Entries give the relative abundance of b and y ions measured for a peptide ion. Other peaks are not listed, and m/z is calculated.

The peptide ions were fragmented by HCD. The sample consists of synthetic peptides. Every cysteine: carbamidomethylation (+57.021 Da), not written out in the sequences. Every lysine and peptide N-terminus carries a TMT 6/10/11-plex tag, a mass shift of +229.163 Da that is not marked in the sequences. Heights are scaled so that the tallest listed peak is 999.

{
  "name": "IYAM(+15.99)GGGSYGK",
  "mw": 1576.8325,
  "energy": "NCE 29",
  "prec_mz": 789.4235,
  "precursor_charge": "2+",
  "data": [[343.254, 999, "b1"], [376.276, 180, "y1"], [433.297, 300, "y2"], [506.318, 539, "b2"], [577.355, 509, "b3"], [596.361, 190, "y3"], [683.393, 120, "y4"], [724.390, 120, "b4"], [740.414, 140, "y5"], [781.412, 80, "b5"], [797.435, 190, "y6"], [838.433, 50, "b6"], [854.457, 569, "y7"], [895.455, 40, "b7"], [982.487, 50, "b8"], [1001.492, 130, "y8"], [1072.529, 170, "y9"], [1145.550, 50, "b9"], [1202.571, 30, "b10"], [1235.593, 320, "y10"]]
}

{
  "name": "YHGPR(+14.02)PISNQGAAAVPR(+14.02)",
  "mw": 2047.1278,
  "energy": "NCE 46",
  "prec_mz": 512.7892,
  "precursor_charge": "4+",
  "data": [[189.135, 679, "y1"], [193.132, 10, "y3^2"], [265.650, 390, "b2^2"], [285.499, 100, "b5^3"], [286.187, 819, "y2"], [294.161, 200, "b3^2"], [317.850, 130, "b6^3"], [355.545, 90, "b7^3"], [384.556, 60, "b8^3"], [385.256, 400, "y3"], [392.227, 20, "y8^2"], [393.234, 609, "b1"], [422.570, 190, "b9^3"], [427.745, 210, "b5^2"], [456.293, 949, "y4"], [476.272, 90, "b6^2"], [527.330, 999, "y5"], [530.292, 310, "b2"], [532.814, 290, "b7^2"], [576.330, 310, "b8^2"], [587.314, 260, "b3"], [588.323, 80, "b15^3"], [598.367, 290, "y6"], [633.351, 769, "b9^2"], [655.389, 330, "y7"], [697.381, 100, "b10^2"], [725.891, 110, "b11^2"]]
}

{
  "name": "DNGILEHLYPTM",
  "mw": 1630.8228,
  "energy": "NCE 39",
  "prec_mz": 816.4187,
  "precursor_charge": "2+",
  "data": [[150.058, 30, "y1"], [251.106, 180, "y2"], [345.197, 80, "b1"], [348.159, 190, "y3"], [459.240, 50, "b2"], [504.769, 529, "b7^2"], [511.222, 40, "y4"], [516.262, 220, "b3"], [561.311, 50, "b8^2"], [629.346, 549, "b4"], [742.430, 430, "b5"], [871.472, 999, "b6"], [1008.531, 110, "b7"], [1121.615, 20, "b8"]]
}

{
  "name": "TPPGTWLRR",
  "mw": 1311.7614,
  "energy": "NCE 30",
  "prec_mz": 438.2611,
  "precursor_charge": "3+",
  "data": [[175.119, 719, "y1"], [222.656, 50, "y3^2"], [315.695, 130, "y4^2"], [331.220, 759, "y2"], [366.219, 80, "y5^2"], [394.730, 30, "y6^2"], [428.271, 110, "b2"], [443.256, 160, "y7^2"], [444.304, 110, "y3"], [491.782, 999, "y8^2"], [569.832, 340, "b8^2"], [582.345, 380, "b4"], [630.383, 70, "y4"], [683.393, 270, "b5"], [731.431, 20, "y5"], [788.453, 40, "y6"], [869.472, 110, "b6"], [885.505, 70, "y7"], [982.558, 50, "y8"]]
}

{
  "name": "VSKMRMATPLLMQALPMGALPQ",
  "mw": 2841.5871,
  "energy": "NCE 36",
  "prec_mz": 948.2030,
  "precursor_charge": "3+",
  "data": [[147.076, 200, "y1"], [244.129, 999, "y2"], [329.239, 40, "b1"], [357.213, 50, "y3"], [682.401, 40, "b8^2"], [713.365, 20, "y7"], [787.470, 150, "b10^2"], [844.012, 260, "b11^2"], [909.532, 220, "b12^2"], [973.561, 450, "b13^2"], [1009.080, 559, "b14^2"], [1065.622, 270, "b15^2"], [1179.669, 20, "b17^2"], [1208.179, 40, "b18^2"], [1243.698, 30, "b19^2"], [1363.795, 20, "b8"]]
}

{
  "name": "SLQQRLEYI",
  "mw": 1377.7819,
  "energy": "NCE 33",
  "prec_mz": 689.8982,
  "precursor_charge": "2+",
  "data": [[295.165, 285, "y2"], [317.202, 143, "b1"], [421.756, 285, "b5^2"], [542.819, 999, "b7^2"], [558.345, 285, "b3"], [624.351, 428, "b8^2"], [1062.594, 143, "y8"]]
}

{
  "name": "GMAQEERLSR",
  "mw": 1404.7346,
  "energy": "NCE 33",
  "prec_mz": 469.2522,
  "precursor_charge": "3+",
  "data": [[175.119, 180, "y1"], [262.151, 90, "y2"], [266.172, 210, "y4^2"], [287.192, 30, "b1"], [330.693, 999, "y5^2"], [375.235, 150, "y3"], [395.214, 20, "y6^2"], [418.232, 220, "b2"], [459.244, 90, "y7^2"], [489.269, 330, "b3"], [494.762, 40, "y8^2"], [516.261, 100, "b7^2"], [531.336, 10, "y4"], [560.282, 40, "y9^2"], [572.803, 30, "b8^2"], [616.319, 180, "b9^2"], [617.328, 230, "b4"], [746.370, 270, "b5"], [875.413, 40, "b6"]]
}